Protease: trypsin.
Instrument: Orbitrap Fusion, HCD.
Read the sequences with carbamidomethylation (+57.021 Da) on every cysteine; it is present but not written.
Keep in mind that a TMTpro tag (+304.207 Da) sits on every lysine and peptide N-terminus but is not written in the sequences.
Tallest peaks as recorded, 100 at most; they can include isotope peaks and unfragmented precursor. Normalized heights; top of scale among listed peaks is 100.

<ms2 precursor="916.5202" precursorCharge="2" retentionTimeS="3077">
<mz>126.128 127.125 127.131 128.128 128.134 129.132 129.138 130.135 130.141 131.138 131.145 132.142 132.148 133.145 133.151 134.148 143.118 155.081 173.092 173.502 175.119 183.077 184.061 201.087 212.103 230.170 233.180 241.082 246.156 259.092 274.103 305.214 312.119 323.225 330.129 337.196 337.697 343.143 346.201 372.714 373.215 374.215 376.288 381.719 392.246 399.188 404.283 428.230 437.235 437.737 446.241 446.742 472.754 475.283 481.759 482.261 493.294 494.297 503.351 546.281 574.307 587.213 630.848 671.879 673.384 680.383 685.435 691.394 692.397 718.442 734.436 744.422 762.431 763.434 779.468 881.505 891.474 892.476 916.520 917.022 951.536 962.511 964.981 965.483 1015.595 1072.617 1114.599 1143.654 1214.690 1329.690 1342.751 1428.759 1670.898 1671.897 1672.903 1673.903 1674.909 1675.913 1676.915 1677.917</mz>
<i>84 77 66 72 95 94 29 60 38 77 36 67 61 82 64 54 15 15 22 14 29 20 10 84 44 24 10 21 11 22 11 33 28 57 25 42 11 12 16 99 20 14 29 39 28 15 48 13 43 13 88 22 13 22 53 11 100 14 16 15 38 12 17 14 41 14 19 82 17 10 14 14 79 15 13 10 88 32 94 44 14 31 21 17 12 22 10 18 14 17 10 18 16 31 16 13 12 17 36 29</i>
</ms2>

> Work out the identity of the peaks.
reporter 126.128
reporter 127.125
reporter 127.131
reporter 128.128
reporter 128.134
reporter 129.132
reporter 129.138
reporter 130.135
reporter 130.141
reporter 131.138
reporter 131.145
reporter 132.142
reporter 132.148
reporter 133.145
reporter 133.151
reporter 134.148
y1+ 175.119
y2+ 246.156
cleaved tag 305.214
a1+ 376.288
b1+ 404.283
b2+ 503.351
b7++ 574.307
b8++ 630.848
b9++ 680.383
y6+ 685.435
b4+ 718.442
b5+ 881.505
precursor++ 916.520
precursor++ iso1 917.022
y8+ 951.536
y9+ 1114.599
y11+ 1329.690
y12+ 1428.759

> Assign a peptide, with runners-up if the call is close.
VVSQYHELVVQAR
Confidence in the match: 99%
Other possibilities: n/a